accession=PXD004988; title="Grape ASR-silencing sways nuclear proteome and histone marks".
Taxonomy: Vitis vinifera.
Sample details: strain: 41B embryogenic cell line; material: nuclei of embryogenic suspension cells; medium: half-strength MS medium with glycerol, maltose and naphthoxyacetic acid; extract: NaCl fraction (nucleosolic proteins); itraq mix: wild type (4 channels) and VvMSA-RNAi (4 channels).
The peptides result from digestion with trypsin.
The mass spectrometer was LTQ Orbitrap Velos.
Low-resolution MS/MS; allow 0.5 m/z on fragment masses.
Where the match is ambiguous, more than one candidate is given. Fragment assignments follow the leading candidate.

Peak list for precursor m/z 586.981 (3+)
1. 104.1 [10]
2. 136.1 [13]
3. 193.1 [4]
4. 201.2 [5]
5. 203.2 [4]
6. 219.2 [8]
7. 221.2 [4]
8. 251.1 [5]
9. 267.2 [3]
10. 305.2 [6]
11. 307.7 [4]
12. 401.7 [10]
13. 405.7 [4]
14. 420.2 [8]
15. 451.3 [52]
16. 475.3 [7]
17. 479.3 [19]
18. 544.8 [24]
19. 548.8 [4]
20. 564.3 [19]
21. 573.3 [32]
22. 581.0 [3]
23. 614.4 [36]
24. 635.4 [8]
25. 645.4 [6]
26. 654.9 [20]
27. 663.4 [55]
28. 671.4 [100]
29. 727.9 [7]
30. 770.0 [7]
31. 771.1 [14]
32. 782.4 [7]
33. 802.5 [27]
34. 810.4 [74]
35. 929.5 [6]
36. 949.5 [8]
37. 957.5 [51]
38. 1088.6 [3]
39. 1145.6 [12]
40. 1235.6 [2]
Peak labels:
y1 +K(itraq8) 451.3
y2 +Y 614.4
y2++ 307.7
y3 +G 671.4
y4 +M 802.5
y4++ 401.7
y5 +F 949.5
y5++ 475.3
y6++ +F 548.8
b1 +(itraq8)-N(deam) 420.2
b3 +GS 564.3
b4 +V 663.4
b5 +F 810.4
b5++ 405.7
b6 +F 957.5
b6++ 479.3
b7 +M 1088.6
b7++ 544.8
b8 +G 1145.6
b8++ 573.3
b9++ +Y 654.9
b4-H2O 645.4
a4 635.4
prec-H2O+++ 581.0
immonium M 104.1
immonium Y 136.1
Matches:
  (itraq8)-N(deam)GSVFFMGYK(itraq8), 0.99
Intensity explained: 88%
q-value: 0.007
Stretches of unproven order: G2-S3